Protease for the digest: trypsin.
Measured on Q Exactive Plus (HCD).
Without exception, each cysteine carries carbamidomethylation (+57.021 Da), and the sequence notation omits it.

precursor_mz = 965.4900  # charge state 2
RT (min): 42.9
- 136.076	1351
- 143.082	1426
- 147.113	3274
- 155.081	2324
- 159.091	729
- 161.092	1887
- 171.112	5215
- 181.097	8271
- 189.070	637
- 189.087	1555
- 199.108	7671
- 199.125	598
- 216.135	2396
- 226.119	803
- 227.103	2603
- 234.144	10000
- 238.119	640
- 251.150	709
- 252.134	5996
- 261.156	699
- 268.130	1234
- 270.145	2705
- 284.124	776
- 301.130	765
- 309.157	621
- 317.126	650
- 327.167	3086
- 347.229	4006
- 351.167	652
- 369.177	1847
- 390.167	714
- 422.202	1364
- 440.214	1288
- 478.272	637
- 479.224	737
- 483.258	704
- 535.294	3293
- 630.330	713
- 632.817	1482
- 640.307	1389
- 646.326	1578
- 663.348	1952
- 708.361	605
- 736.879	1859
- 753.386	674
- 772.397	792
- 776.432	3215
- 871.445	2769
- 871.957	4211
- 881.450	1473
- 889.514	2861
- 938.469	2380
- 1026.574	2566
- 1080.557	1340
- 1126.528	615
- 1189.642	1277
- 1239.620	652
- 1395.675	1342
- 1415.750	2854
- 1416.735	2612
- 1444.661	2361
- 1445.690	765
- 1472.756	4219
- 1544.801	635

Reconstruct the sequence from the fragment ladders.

With a charge of 2+, the precursor at m/z 965.4900 amounts to 1928.965 Da as a neutral molecule.

Start at 19.018 (water plus a proton) and follow the y series from the C-terminus:
y1 147.113: +128.095 = K
y2 234.144: +87.031 = S
y3 347.229: +113.085 = L/I
y4 478.272: +131.043 = M
y5 535.294: +57.022 = G
y6 663.348: +128.054 = Q
y7 776.432: +113.084 = L/I
y8 889.514: +113.082 = L/I
y9 1026.574: +137.060 = H
y10 1189.642: +163.068 = Y
y12 1415.750: +226.108 = a mass that would fit E + P
y13 1472.756: +57.006 = G
Whole peptide (MH+) minus the last y ion: 457.22 = a gap of unknown composition

From these steps alone: (457.22 Da)G(226.108 Da)YHLLQGMLSK. L = Leu or Ile.

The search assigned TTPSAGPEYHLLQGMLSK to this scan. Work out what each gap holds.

457.22: TTPSA, 457.217 by calculation
226.108: PE, 226.095 by calculation
The whole peptide comes to 1928.967 Da, against 1928.965 measured.

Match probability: 98%
Peak identities: 234.144 y2, 1472.756 y13, 347.229 y3, 535.294 y5, 147.113 y1, 776.432 y7, 889.514 y8, 1415.750 y12, 1026.574 y9, 216.135 y2-H2O, 663.348 y6, 736.879 y13²⁺, 369.177 b4-H2O, 646.326 y6-NH3, 640.307 internal-PEYHL, 136.076 imm. Y, 1395.675 b13, 440.214 b5-H2O, 1189.642 y10, 226.119 internal-AGP, 772.397 y14²⁺, 284.124 internal-GPE, 390.167 internal-PEY, 317.126 internal-QGM, 478.272 y4, 708.361 y12²⁺